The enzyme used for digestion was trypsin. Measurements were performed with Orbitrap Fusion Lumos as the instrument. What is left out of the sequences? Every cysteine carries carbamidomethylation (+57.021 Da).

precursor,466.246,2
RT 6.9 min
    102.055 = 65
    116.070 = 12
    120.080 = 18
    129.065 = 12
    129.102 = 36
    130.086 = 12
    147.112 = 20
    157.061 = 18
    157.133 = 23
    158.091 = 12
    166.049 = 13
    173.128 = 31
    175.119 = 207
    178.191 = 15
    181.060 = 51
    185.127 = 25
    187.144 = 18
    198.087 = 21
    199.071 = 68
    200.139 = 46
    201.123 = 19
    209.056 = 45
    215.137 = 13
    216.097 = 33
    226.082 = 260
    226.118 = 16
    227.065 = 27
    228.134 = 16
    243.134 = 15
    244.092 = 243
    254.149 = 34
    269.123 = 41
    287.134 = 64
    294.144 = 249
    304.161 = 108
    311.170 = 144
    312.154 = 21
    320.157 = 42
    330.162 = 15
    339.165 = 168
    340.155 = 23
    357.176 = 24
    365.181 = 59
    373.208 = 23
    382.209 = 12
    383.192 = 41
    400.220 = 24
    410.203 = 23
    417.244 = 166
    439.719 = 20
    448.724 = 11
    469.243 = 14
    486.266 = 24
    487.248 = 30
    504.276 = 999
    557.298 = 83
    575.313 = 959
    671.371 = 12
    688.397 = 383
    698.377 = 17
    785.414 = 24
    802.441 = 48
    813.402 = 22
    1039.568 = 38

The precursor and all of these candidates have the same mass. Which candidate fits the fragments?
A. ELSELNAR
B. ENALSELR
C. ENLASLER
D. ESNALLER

Option C.

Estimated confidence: 99%
Marked peaks: y_1 +R at 175.12; y_2 +E at 304.16; y_3 +L at 417.24; y_4 +S at 504.28; y_5 +A at 575.31; y_6 +L at 688.40; y_7 +N at 802.44; b_2 +EN at 244.09; b_3 +L at 357.18; y_1-NH3 at 158.09; y_2-NH3 at 287.13; y_3-NH3 at 400.22; y_4-H2O at 486.27; y_4-NH3 at 487.25; y_5-H2O at 557.30; y_6-NH3 at 671.37; y_7-NH3 at 785.41; b_2-H2O at 226.08; b_2-NH3 at 227.07; b_3-H2O at 339.17; b_4-H2O at 410.20; a_1 at 102.06; a_2 at 216.10; LA-CO internal at 157.13; SL-CO internal at 173.13; LA internal at 185.13; NL-CO internal at 200.14; SL internal at 201.12; LE-CO internal at 215.14; NL internal at 228.13; LE internal at 243.13